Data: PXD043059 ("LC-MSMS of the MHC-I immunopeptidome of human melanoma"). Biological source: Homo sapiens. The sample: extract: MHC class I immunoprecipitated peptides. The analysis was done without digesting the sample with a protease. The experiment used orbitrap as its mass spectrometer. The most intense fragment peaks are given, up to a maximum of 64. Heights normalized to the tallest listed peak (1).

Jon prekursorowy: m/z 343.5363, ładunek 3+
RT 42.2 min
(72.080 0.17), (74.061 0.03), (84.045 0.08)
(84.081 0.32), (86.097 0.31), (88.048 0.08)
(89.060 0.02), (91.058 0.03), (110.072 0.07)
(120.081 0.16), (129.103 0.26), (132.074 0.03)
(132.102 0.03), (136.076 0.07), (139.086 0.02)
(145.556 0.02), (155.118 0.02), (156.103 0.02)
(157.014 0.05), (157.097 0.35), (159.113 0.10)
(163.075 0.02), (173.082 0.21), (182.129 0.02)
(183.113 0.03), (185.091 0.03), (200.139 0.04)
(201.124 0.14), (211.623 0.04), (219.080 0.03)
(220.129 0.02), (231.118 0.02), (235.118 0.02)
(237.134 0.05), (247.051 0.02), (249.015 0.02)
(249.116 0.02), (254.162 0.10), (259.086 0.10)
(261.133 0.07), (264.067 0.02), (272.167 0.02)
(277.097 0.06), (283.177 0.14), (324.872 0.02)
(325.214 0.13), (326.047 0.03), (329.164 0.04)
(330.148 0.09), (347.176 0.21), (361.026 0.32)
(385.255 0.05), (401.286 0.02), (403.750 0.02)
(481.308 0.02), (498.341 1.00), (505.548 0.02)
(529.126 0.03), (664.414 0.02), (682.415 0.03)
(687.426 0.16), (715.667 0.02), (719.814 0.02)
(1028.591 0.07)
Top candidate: KAM[Oxidation]PSPRIL
Conf.: 0.99
Calculated mass: 1027.5848 Da
Mass error: +2.2 ppm
Explained intensity: 41%
Bonds covered: 5 of 8
From protein: Sulfotransferase 1C2 (SULT1C2, O00338)
Order not shown by the fragments: K1-A2, P4-S5, R7-I8
Annotation:
(72.080 0.17) unassigned, (74.061 0.03) unassigned, (84.045 0.08) unassigned
(84.081 0.32) Imm-K-17, (86.097 0.31) Imm-L/I, (88.048 0.08) unassigned
(89.060 0.02) unassigned, (91.058 0.03) unassigned, (110.072 0.07) unassigned
(120.081 0.16) unassigned, (129.103 0.26) unassigned, (132.074 0.03) unassigned
(132.102 0.03) y1, (136.076 0.07) unassigned, (139.086 0.02) unassigned
(145.556 0.02) unassigned, (155.118 0.02) unassigned, (156.103 0.02) unassigned
(157.014 0.05) unassigned, (157.097 0.35) unassigned, (159.113 0.10) unassigned
(163.075 0.02) unassigned, (173.082 0.21) unassigned, (182.129 0.02) b2-18
(183.113 0.03) b2-17, (185.091 0.03) unassigned, (200.139 0.04) b2
(201.124 0.14) unassigned, (211.623 0.04) unassigned, (219.080 0.03) unassigned
(220.129 0.02) unassigned, (231.118 0.02) unassigned, (235.118 0.02) unassigned
(237.134 0.05) unassigned, (247.051 0.02) unassigned, (249.015 0.02) unassigned
(249.116 0.02) unassigned, (254.162 0.10) unassigned, (259.086 0.10) unassigned
(261.133 0.07) unassigned, (264.067 0.02) unassigned, (272.167 0.02) unassigned
(277.097 0.06) unassigned, (283.177 0.14) b3-64, (324.872 0.02) unassigned
(325.214 0.13) unassigned, (326.047 0.03) unassigned, (329.164 0.04) b3-18
(330.148 0.09) b3-17, (347.176 0.21) b3, (361.026 0.32) unassigned
(385.255 0.05) unassigned, (401.286 0.02) y3, (403.750 0.02) unassigned
(481.308 0.02) y4-17, (498.341 1.00) y4, (505.548 0.02) unassigned
(529.126 0.03) unassigned, (664.414 0.02) y6-18, (682.415 0.03) y6
(687.426 0.16) unassigned, (715.667 0.02) unassigned, (719.814 0.02) unassigned
(1028.591 0.07) precursor